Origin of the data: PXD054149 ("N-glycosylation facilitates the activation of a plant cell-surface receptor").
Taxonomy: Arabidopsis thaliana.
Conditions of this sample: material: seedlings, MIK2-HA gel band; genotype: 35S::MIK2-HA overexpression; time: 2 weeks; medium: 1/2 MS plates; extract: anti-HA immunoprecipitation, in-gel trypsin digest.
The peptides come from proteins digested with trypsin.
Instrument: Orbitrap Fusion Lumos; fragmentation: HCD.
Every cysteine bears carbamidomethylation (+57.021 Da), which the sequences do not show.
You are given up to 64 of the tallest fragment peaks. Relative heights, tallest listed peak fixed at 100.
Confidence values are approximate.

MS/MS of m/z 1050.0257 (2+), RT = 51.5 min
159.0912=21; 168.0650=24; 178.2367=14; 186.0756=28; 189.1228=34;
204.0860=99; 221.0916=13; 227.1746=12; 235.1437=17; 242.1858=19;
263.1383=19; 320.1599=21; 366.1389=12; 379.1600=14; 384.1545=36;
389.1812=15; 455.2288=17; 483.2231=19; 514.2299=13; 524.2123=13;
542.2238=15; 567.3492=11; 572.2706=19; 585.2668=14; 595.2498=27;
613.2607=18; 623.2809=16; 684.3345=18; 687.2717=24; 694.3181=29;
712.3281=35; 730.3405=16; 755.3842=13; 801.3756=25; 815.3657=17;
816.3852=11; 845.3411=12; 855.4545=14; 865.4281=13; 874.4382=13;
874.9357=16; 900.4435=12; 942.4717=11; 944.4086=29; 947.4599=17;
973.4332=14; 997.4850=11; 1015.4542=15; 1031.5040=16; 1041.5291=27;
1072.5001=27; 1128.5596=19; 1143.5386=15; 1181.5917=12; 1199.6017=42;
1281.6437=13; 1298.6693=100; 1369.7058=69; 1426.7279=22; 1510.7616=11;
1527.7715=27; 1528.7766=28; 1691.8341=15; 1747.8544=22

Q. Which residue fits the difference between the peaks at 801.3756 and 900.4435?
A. It works out to 99.0679, which fits valine (V) (residue mass 99.0684).

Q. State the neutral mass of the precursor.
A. A neutral mass of 2098.037 Da follows from (m/z − 1.00728) × 2.

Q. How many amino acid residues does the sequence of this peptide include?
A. A total of 20 residues.

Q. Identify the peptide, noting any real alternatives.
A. LLKPDSSNWSAVAGTYGYVA (0.99)

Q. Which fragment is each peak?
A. [(1298.6693, "b12"), (1369.7058, "b13"), (1199.6017, "b11"), (384.1545, "internal YGY"), (712.3281, "y7-H2O"), (189.1228, "y2"), (1528.7766, "b15 isotope"), (1041.5291, "b9"), (1527.7715, "b15"), (801.3756, "y8"), (687.2717, "internal PDSSNW"), (1426.7279, "b14"), (1747.8544, "b17"), (320.1599, "internal GYV"), (159.0912, "imm(W)"), (1128.5596, "b10"), (242.1858, "internal LK"), (263.1383, "internal YV"), (572.2706, "y5"), (483.2231, "internal YGYV"), (235.1437, "internal YV-CO"), (947.4599, "b18-NH3++"), (874.9357, "b17++ isotope"), (730.3405, "y7"), (855.4545, "b8"), (379.1600, "internal GTYG"), (755.3842, "b15-H2O++"), (221.0916, "internal YG"), (874.4382, "b17++"), (865.4281, "b17-H2O++"), (1281.6437, "b12-NH3"), (227.1746, "b2"), (1181.5917, "b11-H2O"), (900.4435, "y9"), (567.3492, "b5"), (1510.7616, "b15-NH3")]

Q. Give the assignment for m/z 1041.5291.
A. The ion observed at m/z 1041.5291 is b9. It represents the first 9 residues (LLKPDSSNW), charge 1+.

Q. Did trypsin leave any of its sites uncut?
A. It has none.

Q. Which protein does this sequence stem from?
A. MDIS1-interacting receptor like kinase 2 (MIK2, Q8VZG8), residues 929 to 948; the same sequence is also encoded elsewhere (other genes: 4).

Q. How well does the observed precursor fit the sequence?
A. Theoretical m/z = 1050.0258, thus error = -0.1 ppm.